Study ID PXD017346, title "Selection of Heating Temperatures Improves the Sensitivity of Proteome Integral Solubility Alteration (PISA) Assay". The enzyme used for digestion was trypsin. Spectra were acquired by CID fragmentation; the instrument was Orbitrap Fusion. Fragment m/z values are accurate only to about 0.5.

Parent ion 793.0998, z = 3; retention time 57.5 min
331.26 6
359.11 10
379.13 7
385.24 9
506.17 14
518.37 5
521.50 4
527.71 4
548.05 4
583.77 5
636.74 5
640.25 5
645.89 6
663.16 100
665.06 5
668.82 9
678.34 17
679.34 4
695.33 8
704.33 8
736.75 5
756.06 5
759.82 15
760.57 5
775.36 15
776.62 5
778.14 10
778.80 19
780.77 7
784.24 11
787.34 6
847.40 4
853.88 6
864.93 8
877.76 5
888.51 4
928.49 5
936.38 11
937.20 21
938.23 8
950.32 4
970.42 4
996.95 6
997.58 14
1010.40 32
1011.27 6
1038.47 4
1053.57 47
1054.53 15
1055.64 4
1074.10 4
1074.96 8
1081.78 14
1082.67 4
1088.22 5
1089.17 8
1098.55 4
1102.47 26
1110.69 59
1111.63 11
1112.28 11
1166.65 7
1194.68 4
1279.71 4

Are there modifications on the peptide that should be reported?
Yes, as follows: a TMT 6/10/11-plex tag on the N-terminus.

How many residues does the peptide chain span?
Residue count: 19.

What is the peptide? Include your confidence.
(+229.16)-EFPTAYDLLGAFQPGRPLR (confidence 99%)

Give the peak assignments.
331.26 [a1] | 359.11 [b1] | 385.24 [y3] | 506.17 [b2] | 521.50 [y9^2+] | 640.25 [b9^2+] | 663.16 [y12^2+] | 668.82 [b10^2+] | 678.34 [y6-NH3] | 679.34 [y6-NH3 isotope] | 695.33 [y6] | 704.33 [b4 or b11^2+] | 775.36 [b5] | 778.14 [b12^2+] | 936.38 [y17^2+] | 970.42 [y8] | 996.95 [b16^2+] | 1010.40 [y18^2+] | 1053.57 [b7] | 1054.53 [b7 isotope] | 1098.55 [y10] | 1102.47 [b18^2+] | 1166.65 [b8] | 1279.71 [b9]

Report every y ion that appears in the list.
y3, y6, y8, y9, y10, y12, y17 and y18.

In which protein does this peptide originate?
Protein THEMIS2 (THEMIS2, Q5TEJ8), residues 330 to 348.

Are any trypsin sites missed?
None were missed.